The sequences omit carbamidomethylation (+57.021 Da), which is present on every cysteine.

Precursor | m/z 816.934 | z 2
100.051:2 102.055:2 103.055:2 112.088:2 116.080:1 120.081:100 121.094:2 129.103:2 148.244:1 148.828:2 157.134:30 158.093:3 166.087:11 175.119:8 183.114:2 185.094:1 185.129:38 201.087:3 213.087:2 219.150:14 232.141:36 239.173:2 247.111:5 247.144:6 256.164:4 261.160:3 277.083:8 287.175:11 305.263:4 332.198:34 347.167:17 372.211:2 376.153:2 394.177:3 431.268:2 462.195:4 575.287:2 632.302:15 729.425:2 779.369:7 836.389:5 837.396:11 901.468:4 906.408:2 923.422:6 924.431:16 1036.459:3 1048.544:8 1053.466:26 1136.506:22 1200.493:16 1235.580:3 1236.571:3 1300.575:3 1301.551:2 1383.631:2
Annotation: 175.119 y(1) +R, 729.425 y(6), 901.468 y(8) +GD, 1048.544 y(9) +F, 185.129 b(2) +AL, 256.164 b(3) +A, 158.093 y(1)-NH3, 157.134 a(2), 102.055 E immonium, 112.088 R-NH3 immonium, 120.081 F immonium
Top hit: ALAETVFGDEQAIIR 0.90
PTMs: none; Molecular formula: C72H117N19O24; Calculated monoisotopic mass: 1631.8519 Da; Explained intensity: 38%; Cleavages seen: 6 of 14; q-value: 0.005; Protein match: ATP-dependent Clp protease ATP-binding subunit (clpC2, Q0K1F3); Organism: Cupriavidus necator; Precursor neutral mass: 1631.853 Da; Order not fixed by the main ion series: A1-L2, E4-V6, G8-D9, E10-I14

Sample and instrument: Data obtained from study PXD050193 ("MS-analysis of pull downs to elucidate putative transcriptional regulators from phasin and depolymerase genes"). The biological material was derived from Cupriavidus necator H16. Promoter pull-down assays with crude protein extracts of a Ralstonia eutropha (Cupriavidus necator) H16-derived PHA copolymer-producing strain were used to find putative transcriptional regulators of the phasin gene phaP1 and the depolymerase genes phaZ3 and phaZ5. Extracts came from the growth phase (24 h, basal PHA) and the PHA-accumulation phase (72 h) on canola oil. Experimental condition: strain: Re2058/pCB113 (derived from H16); material: promoter pull-down eluate from crude protein extract; medium: mineral salts medium with canola oil and urea; treatment: promoter DNA pull-down. The proteins underwent trypsin digestion. MS/MS acquired on Q Exactive HF. The software merged each recognised isotope cluster into one peak at charge 1.